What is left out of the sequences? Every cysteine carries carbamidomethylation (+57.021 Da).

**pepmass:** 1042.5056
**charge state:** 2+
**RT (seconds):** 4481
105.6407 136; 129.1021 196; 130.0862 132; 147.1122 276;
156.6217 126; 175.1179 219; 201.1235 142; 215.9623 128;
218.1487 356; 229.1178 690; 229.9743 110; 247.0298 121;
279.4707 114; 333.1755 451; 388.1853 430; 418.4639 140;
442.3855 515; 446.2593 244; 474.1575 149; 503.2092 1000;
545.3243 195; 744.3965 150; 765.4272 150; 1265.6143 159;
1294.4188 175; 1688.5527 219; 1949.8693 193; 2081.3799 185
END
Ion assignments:
m/z 503.2092: b4
m/z 229.1178: int. ID
m/z 333.1755: y3
m/z 388.1853: b3
m/z 218.1487: y2
m/z 147.1122: y1
m/z 446.2593: y4
m/z 129.1021: y1-H2O
m/z 545.3243: y5
m/z 201.1235: y2-NH3
m/z 130.0862: y1-NH3
Matches:
#1 [Gln->pyro-Glu]-QYIDLINNQSM[Oxidation]GYVIDAK, probability 0.90
Modified residues: cyclisation to pyroglutamate on the N-terminus and oxidation on M11; Monoisotopic mass: 2082.9932 Da; Mass error: +1.6 ppm; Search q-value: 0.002; Protein match: Multiple sugar transport system substrate-binding protein (HMPREF9195_01391, A0AA87NRL8); Residues the ladder does not order: Q1-I3, L5-Y13

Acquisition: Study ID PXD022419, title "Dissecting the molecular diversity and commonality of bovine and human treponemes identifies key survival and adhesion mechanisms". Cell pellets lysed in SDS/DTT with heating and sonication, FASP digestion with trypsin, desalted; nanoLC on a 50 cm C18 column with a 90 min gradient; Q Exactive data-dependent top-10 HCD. Experimental condition: material: cell pellet. The protease here was trypsin. The data come from Q Exactive.